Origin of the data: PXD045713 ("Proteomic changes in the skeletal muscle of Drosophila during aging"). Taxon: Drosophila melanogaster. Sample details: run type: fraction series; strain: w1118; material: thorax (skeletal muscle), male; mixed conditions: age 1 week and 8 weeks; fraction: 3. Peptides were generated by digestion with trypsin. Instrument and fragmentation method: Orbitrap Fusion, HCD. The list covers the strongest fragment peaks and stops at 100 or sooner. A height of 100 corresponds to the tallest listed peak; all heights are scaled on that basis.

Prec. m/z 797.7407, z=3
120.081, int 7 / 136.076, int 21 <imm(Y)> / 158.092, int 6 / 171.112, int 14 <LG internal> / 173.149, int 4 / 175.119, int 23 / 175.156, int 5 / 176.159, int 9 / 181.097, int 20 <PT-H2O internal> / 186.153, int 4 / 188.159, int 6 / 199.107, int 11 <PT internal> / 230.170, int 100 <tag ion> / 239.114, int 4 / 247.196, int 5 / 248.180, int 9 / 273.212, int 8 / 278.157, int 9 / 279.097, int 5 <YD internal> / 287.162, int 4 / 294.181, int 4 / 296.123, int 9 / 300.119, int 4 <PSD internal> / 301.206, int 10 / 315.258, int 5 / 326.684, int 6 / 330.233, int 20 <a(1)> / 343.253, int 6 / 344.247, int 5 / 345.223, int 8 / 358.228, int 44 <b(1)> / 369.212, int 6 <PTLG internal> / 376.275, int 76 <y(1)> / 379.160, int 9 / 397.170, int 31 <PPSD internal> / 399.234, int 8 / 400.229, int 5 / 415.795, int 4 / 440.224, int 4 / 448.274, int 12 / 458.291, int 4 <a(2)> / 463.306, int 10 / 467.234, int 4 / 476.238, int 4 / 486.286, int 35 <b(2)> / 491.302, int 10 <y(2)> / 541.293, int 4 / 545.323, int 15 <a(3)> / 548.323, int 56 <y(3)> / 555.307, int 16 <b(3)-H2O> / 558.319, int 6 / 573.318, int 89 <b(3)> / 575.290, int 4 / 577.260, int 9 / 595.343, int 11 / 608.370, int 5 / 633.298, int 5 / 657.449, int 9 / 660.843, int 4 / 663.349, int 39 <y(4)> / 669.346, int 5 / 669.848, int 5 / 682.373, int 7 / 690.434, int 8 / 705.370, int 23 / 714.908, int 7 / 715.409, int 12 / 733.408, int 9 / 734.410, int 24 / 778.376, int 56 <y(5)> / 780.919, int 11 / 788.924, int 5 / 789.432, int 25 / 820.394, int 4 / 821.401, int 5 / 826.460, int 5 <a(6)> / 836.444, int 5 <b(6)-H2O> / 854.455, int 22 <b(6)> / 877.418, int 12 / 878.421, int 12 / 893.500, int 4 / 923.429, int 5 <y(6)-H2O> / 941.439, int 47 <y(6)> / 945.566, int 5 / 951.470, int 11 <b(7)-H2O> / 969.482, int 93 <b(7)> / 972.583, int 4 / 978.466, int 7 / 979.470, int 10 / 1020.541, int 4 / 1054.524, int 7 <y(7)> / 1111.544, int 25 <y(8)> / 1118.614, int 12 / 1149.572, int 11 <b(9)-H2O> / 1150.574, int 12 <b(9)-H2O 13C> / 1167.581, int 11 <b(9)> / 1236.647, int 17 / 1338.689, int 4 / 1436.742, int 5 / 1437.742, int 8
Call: (tmt)-QQSPPSDPTLGLYDDGDK(tmt)
Reliability: 99%
Formula: C98[13C]8H165N23[15N]2O37 | Bond coverage: 14 of 17 | Protein match: Sulfhydryl oxidase (Qsox1, Q7JQR3) | Position in protein: 33-50 | Order not shown by the fragments: P4-S6, P8-T9